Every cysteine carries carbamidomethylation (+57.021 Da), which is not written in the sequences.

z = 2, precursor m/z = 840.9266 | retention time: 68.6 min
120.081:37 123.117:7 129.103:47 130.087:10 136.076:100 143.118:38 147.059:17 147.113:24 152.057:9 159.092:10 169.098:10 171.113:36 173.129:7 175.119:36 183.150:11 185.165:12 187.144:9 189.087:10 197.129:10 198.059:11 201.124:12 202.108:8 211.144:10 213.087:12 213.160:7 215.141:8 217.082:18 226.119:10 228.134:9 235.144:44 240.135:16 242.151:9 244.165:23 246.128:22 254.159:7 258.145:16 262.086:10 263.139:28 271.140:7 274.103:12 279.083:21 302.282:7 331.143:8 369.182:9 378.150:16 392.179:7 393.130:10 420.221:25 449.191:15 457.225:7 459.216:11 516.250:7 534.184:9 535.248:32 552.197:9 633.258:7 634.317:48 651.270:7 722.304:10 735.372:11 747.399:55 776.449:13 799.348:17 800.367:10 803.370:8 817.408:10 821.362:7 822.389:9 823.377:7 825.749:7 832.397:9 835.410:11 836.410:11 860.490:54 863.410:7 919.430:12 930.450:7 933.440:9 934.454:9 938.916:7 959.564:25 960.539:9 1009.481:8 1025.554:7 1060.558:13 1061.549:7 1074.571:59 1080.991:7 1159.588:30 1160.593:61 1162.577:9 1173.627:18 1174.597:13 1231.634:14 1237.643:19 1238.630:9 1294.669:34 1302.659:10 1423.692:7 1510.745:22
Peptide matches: {"AVSEGYDVLIVDTSGR": "very high, 99%"}
Modified residues: none
Elemental formula: C72H117N19O27
Monoisotopic mass: 1679.8366 Da
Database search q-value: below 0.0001
Organism: Ectocarpus siliculosus
Residues the ladder does not order: A1-V2, T13-G15
Fragment matches:
175.119 → y1
420.221 → y4
535.248 → y5
634.317 → y6
747.399 → y7
860.490 → y8
959.564 → y9
1074.571 → y10
1237.643 → y11
1294.669 → y12
1423.692 → y13
1510.745 → y14
171.113 → b2
258.145 → b3
722.304 → b7
821.362 → b8
934.454 → b9
240.135 → b3-H2O
369.182 → b4-H2O
803.370 → b8-H2O
143.118 → a2
185.165 → int VL-CO
189.087 → int TS
213.160 → int VL
217.082 → int SE
274.103 → int SEG
136.076 → immonium Y

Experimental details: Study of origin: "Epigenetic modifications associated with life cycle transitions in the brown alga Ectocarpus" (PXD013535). Derived from Ectocarpus siliculosus. Sample conditions: strain: Ec32; material: histones from isolated nuclei; extract: acid-extracted histones, SDS-PAGE gel band, protease digest. enzyme=trypsin. The instrument in this experiment was Q Exactive HF-X; ions were fragmented by HCD.